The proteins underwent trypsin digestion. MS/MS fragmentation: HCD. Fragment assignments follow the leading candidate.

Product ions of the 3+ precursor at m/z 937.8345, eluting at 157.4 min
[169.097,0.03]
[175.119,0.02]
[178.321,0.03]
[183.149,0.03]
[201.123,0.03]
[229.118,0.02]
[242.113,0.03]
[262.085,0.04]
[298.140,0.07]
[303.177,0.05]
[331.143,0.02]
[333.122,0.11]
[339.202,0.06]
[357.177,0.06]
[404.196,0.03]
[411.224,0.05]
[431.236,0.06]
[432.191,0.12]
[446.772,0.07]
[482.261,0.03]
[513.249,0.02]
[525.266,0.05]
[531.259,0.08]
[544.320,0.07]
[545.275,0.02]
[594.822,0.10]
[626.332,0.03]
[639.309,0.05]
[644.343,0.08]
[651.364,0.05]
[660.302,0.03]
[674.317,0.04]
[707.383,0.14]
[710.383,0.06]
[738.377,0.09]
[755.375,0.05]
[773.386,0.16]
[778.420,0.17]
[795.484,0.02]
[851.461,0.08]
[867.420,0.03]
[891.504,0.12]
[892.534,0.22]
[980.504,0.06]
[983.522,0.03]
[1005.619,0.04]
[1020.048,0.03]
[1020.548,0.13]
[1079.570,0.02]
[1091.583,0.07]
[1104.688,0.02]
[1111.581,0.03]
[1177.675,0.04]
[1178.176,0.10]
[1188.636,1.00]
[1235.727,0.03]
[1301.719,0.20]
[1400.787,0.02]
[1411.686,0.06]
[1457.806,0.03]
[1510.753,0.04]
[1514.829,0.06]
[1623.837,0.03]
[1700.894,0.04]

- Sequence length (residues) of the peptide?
  Length: 27 residues.

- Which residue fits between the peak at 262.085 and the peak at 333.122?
  The gap comes to 71.037. The residue that fits is alanine (A), residue mass 71.037.

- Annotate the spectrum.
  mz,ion
169.097,internal-PA
175.119,y_1
262.085,b_2
298.140,internal-PAE
303.177,y_3
331.143,internal-C[+57.0215]AV
333.122,b_3
339.202,internal-PIQ
404.196,a_4
411.224,internal-LPAE
431.236,y_4
432.191,b_4
482.261,internal-PAELA
513.249,b_5-H2O
525.266,internal-PIQGE
531.259,b_5
544.320,y_5
594.822,y_11(2+)
626.332,b_6-H2O
644.343,b_6
651.364,y_12(2+)
707.383,y_6
755.375,b_7-H2O
773.386,b_7
778.420,y_7
891.504,y_8
983.522,b_9
1020.048,y_20(2+)
1020.548,y_9
1091.583,y_10
1111.581,b_10
1188.636,y_11
1301.719,y_12
1400.787,y_13
1411.686,b_14
1457.806,y_14
1510.753,b_15
1514.829,y_15
1623.837,b_16
1700.894,y_17

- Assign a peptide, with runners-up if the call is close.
  TC[+57.0215]AVVLEPIQGEGGVLPAELAYLQGAR
Estimated confidence: 0.90
Other possibilities: none

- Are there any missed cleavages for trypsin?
  Zero missed sites.

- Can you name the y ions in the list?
  y1, y3, y4, y5, y6, y7, y8, y9, y10, y11, y12, y13, y14, y15, y17 and y20.

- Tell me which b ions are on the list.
  b2, b3, b4, b5, b6, b7, b9, b10, b14, b15 and b16.

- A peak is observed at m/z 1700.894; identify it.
  For m/z 1700.894, the assignment is y_17: the last 17 residues (GEGGVLPAELAYLQGAR), charge 1+.